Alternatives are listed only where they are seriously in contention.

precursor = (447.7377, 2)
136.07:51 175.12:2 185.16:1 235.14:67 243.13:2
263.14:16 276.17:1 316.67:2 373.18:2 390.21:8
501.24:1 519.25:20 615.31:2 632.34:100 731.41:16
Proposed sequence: YVLENTR
Estimated confidence: 0.99
Competing matches: none found
Calculated mass: 893.4607 Da; Error: +0.2 ppm; Taxon: Heligmosomoides polygyrus; Observed mass: 893.461 Da; Order not shown by the fragments: none
Annotated peaks:
136.07 imm(Y)
175.12 y1+
235.14 a2+
243.13 internal LE
263.14 b2+
276.17 y2+
316.67 y5++
373.18 y3-NH3+
390.21 y3+
501.24 y4-H2O+
519.25 y4+
615.31 y5-NH3+
632.34 y5+
731.41 y6+

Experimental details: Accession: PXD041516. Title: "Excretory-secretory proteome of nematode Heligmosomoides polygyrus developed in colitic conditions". The sample was prepared from Heligmosomoides polygyrus bakeri. Sample conditions: material: excretory-secretory products; time: L4 stage (6 days post infection). Digestion enzyme: trypsin. These spectra were measured on LTQ Orbitrap Elite.